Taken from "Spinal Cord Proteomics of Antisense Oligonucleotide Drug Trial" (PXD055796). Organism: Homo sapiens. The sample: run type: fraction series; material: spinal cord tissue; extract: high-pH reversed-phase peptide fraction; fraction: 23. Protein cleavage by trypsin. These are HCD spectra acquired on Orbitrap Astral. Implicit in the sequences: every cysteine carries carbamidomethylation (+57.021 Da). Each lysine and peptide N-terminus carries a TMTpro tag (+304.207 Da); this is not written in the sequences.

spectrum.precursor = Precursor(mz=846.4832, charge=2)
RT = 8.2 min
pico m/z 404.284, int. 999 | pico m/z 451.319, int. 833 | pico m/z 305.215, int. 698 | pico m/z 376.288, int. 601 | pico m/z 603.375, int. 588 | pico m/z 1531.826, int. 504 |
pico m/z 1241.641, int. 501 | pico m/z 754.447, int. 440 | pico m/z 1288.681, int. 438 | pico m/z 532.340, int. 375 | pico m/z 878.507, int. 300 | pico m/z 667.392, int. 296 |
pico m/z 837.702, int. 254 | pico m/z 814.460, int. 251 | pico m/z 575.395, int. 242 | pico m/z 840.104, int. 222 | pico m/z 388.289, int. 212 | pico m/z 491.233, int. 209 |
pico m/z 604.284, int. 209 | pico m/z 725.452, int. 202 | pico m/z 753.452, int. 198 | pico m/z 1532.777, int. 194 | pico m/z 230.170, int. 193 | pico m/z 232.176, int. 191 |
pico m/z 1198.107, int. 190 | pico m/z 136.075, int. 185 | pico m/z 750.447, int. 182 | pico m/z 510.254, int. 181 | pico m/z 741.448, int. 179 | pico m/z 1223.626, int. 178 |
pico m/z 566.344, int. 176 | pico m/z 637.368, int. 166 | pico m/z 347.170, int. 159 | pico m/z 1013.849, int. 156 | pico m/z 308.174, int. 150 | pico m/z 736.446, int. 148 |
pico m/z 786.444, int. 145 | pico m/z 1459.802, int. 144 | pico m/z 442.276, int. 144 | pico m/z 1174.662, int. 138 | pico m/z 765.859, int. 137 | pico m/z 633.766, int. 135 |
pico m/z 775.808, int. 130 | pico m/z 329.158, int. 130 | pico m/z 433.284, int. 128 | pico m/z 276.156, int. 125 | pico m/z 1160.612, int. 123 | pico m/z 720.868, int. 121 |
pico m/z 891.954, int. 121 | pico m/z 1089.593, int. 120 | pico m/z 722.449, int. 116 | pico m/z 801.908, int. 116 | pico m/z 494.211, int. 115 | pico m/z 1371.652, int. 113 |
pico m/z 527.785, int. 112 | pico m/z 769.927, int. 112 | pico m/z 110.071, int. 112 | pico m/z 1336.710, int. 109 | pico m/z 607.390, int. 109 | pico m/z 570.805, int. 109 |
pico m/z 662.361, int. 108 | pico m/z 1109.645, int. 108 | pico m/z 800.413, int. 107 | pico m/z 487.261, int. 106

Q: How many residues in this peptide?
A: Its length is 9 residues.

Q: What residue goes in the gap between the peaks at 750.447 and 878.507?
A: The separation is 128.060, consistent with glutamine (Q) at residue mass 128.059.

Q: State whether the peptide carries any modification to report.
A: No modifications to list.

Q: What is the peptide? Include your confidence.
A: VQAFQFTDK
Chance of being right: 99%

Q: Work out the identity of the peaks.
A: 305.215 tag ion, 347.170 internal QAF, 376.288 a(1), 404.284 b(1), 451.319 y(1), 532.340 b(2), 566.344 y(2), 603.375 b(3), 667.392 y(3), 722.449 a(4), 750.447 b(4), 814.460 y(4), 878.507 b(5), 1089.593 y(6), 1160.612 y(7), 1223.626 b(8)-18, 1241.641 b(8), 1288.681 y(8)

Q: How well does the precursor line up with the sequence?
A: The error is -1.2 ppm, given a calculated m/z of 846.4843.

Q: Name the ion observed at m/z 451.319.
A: What appears at m/z 451.319 is y(1), namely the last residue (K), charge 1+.